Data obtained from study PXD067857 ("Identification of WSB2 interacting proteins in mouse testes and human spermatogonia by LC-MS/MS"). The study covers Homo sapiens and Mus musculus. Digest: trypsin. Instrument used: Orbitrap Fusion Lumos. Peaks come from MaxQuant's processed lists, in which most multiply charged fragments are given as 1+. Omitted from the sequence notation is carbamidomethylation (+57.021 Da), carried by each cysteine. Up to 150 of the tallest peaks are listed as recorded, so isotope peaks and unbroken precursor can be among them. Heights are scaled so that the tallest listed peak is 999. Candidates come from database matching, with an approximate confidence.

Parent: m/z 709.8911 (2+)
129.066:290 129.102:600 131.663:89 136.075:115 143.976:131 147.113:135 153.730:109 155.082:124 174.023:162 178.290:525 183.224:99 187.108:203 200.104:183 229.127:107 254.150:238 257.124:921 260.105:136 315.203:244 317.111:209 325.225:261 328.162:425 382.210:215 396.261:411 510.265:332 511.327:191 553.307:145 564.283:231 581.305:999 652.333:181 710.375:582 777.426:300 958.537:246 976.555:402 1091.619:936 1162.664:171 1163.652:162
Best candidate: GAQAPK[Formyl]GAQAPVKAP - 85% / anything else - 15%
Molecular formula: C62H103N19O19; Theoretical neutral mass: 1417.7678 Da; Mass error: -0.1 ppm; Share of listed intensity explained: 60%; Cleavages seen: 7 of 14; Measured neutral mass: 1417.768 Da; Order taken from the database: G1-A2, P5-K6, G7-A10, P11-V12, A14-P15
Ion assignments: 581.305 [b6] | 1091.619 [y11] | 257.124 [b3] | 328.162 [b4] | 396.261 [y4-H2O] | 510.265 [int PK[Formyl]GAQ] | 129.066 [b2] | 325.225 [int PVK] | 315.203 [y3] | 254.150 [int PK[Formyl]] | 564.283 [b6-NH3] | 382.210 [int APK[Formyl]G] | 187.108 [y2] | 511.327 [y5] | 200.104 [int AQ] | 1162.664 [y12] | 553.307 [a6] | 229.127 [a3]